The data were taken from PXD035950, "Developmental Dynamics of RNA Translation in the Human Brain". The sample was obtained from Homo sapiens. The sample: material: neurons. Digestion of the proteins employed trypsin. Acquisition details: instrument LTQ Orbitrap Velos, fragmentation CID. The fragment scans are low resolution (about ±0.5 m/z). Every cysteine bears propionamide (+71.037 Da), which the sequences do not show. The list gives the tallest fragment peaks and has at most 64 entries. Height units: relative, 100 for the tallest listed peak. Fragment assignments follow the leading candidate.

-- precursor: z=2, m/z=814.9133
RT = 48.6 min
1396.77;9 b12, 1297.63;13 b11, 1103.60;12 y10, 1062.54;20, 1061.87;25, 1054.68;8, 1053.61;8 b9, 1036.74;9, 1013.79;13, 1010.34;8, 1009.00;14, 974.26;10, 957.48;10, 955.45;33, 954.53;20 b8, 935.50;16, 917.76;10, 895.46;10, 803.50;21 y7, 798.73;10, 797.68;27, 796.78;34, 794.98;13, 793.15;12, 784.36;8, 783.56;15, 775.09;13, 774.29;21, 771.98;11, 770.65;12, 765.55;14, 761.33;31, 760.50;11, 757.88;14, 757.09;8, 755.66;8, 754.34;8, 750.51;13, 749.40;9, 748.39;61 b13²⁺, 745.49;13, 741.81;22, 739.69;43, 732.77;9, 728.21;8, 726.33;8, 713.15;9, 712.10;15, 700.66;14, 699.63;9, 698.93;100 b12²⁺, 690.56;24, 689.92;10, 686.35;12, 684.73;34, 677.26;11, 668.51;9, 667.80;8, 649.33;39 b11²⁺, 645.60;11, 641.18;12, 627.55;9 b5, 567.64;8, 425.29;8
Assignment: RLQQTQAQVDEVVD
How sure: very strong
Close rivals: none found
Mods: none; Formula: C67H113N21O26; Theoretical neutral mass: 1627.8166 Da; Precursor mass error: -2.8 ppm; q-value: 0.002; Protein's organism: Homo sapiens; Order not fixed by the main ion series: R1-Q4, Q6-A7, D10-E11